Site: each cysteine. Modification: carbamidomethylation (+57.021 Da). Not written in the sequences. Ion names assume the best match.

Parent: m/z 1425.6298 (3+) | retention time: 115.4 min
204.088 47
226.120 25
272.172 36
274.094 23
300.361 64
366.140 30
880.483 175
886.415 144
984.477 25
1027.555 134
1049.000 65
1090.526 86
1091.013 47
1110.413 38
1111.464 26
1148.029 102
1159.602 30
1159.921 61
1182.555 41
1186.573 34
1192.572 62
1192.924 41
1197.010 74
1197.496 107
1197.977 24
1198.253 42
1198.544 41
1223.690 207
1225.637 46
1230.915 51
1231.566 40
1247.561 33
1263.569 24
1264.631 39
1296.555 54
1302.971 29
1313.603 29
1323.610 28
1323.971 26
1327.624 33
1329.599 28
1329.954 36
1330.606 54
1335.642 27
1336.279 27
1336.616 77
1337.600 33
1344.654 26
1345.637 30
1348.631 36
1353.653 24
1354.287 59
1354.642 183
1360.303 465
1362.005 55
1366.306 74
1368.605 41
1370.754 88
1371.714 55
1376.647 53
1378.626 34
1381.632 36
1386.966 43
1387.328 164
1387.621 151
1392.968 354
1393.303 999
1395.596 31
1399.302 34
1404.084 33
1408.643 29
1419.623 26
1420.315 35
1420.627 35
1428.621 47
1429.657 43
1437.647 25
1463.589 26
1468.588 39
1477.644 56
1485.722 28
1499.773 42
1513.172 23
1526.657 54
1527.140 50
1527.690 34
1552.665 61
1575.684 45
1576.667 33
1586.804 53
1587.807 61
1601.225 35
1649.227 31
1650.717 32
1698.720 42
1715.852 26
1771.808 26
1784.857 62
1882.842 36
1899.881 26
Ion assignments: 1393.303: p-H3PO4^3 isotope; 1392.968: p-H3PO4^3; 1223.690: y11; 880.483: y8; 886.415: b16^2; 1027.555: y9; 1148.029: b21-H3PO4^2; 1370.754: y12; 1090.526: b20-H3PO4^2; 1336.616: b12; 1197.010: b21^2; 1049.000: b19^2; 1784.857: y16-H3PO4; 1552.665: b14; 1587.807: y14 isotope; 1477.644: b26-H3PO4^2; 1526.657: y26^2; 1586.804: y14; 1575.684: b28-H3PO4^2; 1499.773: y13; 1110.413: b10; 1882.842: y16; 1404.084: b25-H3PO4^2; 1649.227: b29-H3PO4^2; 1771.808: b16; 1899.881: y17-H3PO4; 1419.623: p-H2O^3; 1715.852: y15; 984.477: b18^2
Possible identities:
* GDEADDER[Label:13C(6)]SELISEGR[Label:13C(6)]PVET[Phospho]DS[Phospho]ESEFPVFPTALTSER[Label:13C(6)] [0.85]
* something unlisted [0.15]
Modified residues: a heavy SILAC label on R8, a heavy SILAC label on R16, phosphorylation on T20, phosphorylation on S22 and a heavy SILAC label on R37; Calculated mass: 4273.8599 Da; Matched intensity: 47%; Backbone bonds with an ion: 15 of 36; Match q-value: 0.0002; Taxon: Homo sapiens; Stretches of unproven order: G1-E10, S13-E14, G15-R16, P17-V18, T20-D21, P27-V28, P30-R37

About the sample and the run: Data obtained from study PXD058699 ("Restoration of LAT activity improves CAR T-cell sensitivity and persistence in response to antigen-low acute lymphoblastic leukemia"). The origin of the sample is Homo sapiens. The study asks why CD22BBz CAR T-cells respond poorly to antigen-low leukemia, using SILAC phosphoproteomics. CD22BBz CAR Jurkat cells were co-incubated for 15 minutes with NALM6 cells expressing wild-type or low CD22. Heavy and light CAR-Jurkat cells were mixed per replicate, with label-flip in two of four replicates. Protease: trypsin. Data were collected with HCD fragmentation on Q Exactive HF-X.